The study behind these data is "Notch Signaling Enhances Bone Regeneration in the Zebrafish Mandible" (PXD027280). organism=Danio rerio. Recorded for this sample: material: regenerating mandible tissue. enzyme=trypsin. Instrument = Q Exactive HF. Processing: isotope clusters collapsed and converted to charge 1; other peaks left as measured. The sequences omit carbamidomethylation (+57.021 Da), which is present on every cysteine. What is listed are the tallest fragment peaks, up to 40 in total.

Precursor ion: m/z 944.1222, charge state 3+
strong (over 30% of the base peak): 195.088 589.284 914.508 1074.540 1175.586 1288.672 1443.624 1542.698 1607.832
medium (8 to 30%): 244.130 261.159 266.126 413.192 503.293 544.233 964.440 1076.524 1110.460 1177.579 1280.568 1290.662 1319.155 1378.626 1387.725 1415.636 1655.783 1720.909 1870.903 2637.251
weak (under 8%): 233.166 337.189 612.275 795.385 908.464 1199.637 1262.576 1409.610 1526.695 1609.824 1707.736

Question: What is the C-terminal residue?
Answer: Residue: arginine (R).

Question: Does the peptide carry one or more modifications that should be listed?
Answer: No, none.

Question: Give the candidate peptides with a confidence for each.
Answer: GHAFMWNEHLGYVLTCPSNLGTGLR (firm, 99%)

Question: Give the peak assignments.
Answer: 914.508: y(9) | 1175.586: y(11) | 1074.540: y(10) | 1288.672: y(12) | 195.088: b(2) | 1443.624: b(12) | 1542.698: b(13) | 1607.832: y(15) | 266.126: b(3) | 1280.568: b(11) | 1415.636: a(12) | 1110.460: b(9) | 503.293: y(5) | 1655.783: b(14) | 413.192: b(4) | 1720.909: y(16) | 544.233: b(5) | 612.275: b(10)(2+)

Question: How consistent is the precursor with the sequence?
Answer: Calc. m/z 944.1233, error -1.1 ppm.

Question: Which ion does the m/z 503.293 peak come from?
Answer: What appears at m/z 503.293 is y(5), namely the last 5 residues (GTGLR), charge 1+.

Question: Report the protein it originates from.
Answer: creatine kinase (ckba, A0A8M6Z2B4), residues 269 to 293.

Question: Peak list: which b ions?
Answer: b2, b3, b4, b5, b9, b10, b11, b12, b13 and b14.